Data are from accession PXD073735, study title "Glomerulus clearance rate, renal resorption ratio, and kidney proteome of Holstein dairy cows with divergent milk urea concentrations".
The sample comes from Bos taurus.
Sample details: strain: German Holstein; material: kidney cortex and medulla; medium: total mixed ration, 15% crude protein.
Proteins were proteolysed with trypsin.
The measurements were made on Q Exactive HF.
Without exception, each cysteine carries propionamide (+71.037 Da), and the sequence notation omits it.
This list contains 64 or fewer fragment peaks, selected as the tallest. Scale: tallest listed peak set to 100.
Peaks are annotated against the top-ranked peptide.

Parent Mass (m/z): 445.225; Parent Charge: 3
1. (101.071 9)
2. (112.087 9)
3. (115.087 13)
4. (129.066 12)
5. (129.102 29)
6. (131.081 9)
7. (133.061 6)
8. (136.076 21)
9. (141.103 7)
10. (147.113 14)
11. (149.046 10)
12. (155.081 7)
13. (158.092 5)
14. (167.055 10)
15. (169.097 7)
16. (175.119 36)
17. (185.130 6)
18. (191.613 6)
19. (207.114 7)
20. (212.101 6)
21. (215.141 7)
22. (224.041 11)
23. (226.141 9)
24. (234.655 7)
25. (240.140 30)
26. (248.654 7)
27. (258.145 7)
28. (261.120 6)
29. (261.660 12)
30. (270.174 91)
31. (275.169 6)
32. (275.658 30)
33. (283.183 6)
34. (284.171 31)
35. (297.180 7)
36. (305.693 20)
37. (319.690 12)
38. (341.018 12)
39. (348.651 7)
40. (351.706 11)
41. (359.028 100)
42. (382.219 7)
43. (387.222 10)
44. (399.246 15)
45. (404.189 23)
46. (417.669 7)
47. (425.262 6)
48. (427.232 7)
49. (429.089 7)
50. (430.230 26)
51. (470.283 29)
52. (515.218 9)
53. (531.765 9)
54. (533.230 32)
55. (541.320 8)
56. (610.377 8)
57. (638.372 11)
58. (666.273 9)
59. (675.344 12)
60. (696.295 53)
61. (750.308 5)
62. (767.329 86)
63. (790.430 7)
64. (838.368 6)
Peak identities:
m/z 175.119: y1+ +R
m/z 404.189: y3+ +ND
m/z 533.230: y4+ +E
m/z 696.295: y5+ +Y
m/z 348.651: y5++
m/z 767.329: y6+ +A
m/z 838.368: y7+ +A
m/z 399.246: b3+ +RKN
m/z 248.654: b4++ +P
m/z 284.171: b5++ +A
m/z 638.372: b6+ +A
m/z 319.690: b6++
m/z 158.092: y1-NH3+
m/z 515.218: y4-H2O+
m/z 750.308: y6-NH3+
m/z 382.219: b3-NH3+
m/z 191.613: b3-NH3++
m/z 240.140: b4-NH3++
m/z 275.169: b5-H2O++
m/z 275.658: b5-NH3++
m/z 610.377: a6+
m/z 141.103: internal-PA-CO
m/z 169.097: internal-PA
m/z 212.101: internal-NP
m/z 112.087: R-NH3 immonium
m/z 136.076: Y immonium
Peptide candidates:
1. RKNPAAYENDR (99%)
Modified residues: none | Elemental formula: C55H88N20O19 | Explained intensity: 45% | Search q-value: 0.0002 | Neutral mass: 1332.653 Da